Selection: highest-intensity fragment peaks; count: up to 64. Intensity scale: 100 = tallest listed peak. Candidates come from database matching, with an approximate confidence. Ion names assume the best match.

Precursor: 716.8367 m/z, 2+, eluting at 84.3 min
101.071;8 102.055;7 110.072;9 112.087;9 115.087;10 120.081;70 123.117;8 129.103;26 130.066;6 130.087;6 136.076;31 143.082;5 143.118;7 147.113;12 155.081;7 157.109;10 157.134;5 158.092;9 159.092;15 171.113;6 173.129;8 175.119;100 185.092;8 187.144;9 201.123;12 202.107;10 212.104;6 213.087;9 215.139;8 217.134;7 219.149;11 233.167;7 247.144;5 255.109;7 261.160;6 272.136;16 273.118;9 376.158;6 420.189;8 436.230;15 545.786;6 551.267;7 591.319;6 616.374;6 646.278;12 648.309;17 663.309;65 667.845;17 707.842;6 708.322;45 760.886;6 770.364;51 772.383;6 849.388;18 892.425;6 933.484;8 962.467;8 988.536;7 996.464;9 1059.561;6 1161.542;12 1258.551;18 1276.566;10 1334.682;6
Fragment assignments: y1+ +R (175.119) | y5+ (770.364) | y8+ +YLD (1161.542) | y9+ +D (1276.566) | b2+ +RD (272.136) | b5+ +YLD (663.309) | b6+ +W (849.388) | b7+ +F (996.464) | b9+ +FD (1258.551) | y1-H2O+ (157.109) | y1-NH3+ (158.092) | y2-NH3+ (273.118) | y3-NH3+ (420.189) | b2-NH3+ (255.109) | b5-NH3+ (646.278) | parent-NH3++ (708.322) | imm. R-NH3 (112.087) | imm. F (120.081) | imm. Y (136.076) | imm. W (159.092)
Leading candidate: RDYLDWFFDR
Certainty: firm
Modified residues: none
Chemical formula: C68H89N17O18
Calculated monoisotopic mass: 1431.6571 Da
Precursor error: +1.2 ppm
Bond coverage: 6 of 9
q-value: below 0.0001
Source protein: mRNA binding protein (Esi_0007_0148, D8LRS9)
Protein positions: 169-178
Neutral mass: 1431.659 Da
Order not shown by the fragments: Y3-D5, F8-D9

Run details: Sample source (organism): Ectocarpus siliculosus. Experimental condition: strain: Ec32; material: histones from isolated nuclei; extract: acid-extracted histones, SDS-PAGE gel band, protease digest. Proteolysis: trypsin. MS2 spectra: HCD, acquired on Q Exactive HF-X.